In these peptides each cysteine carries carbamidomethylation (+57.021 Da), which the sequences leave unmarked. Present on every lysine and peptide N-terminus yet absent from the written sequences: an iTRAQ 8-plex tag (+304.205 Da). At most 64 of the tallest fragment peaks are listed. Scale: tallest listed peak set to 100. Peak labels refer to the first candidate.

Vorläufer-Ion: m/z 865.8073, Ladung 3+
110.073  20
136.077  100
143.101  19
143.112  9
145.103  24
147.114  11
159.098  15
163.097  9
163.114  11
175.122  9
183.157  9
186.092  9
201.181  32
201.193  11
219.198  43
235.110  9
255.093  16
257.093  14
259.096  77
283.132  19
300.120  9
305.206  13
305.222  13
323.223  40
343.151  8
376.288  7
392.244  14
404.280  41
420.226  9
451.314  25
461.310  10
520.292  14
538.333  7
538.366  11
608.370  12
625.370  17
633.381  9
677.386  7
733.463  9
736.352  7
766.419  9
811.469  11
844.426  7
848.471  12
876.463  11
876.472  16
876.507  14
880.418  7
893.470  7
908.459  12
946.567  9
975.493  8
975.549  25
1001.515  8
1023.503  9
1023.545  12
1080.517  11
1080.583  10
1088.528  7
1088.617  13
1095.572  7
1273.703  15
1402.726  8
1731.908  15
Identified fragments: y1 +K at 451.314, y3 +SS at 625.370, y4 +W at 811.469, y6 +PD at 1023.545, y7 +G at 1080.583, b1 +S at 392.244, b3 +QL at 633.381, b5 +NE at 876.472, b6 +V at 975.549, b7 +L at 1088.617, b9 +NA at 1273.703, b10 +E at 1402.726, a5 at 848.471
What it could be:
* SQLNEVLNAELGPDWSSK | 99%
Calculated monoisotopic mass: 2594.3802 Da
Mass error: +7.7 ppm
Matched intensity: 18%
Cleavages seen: 12 of 17
Protein match: ABC1 atypical kinase-like domain-containing protein (Ahy_B10g106113, A0A444X9V4)
Position in protein: 288-305
Species: Arachis hypogaea
Stretches of unproven order: Q2-L3, N4-E5, N8-A9, P13-D14

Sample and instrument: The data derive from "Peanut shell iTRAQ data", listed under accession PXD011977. The sample derives from Arachis hypogaea. Recorded for this sample: run type: fraction series; material: shell; extract: high-pH reversed-phase peptide fraction; itraq channels: mixed treatment conditions. Enzyme used for proteolysis: trypsin. The peptides were measured on TripleTOF 5600.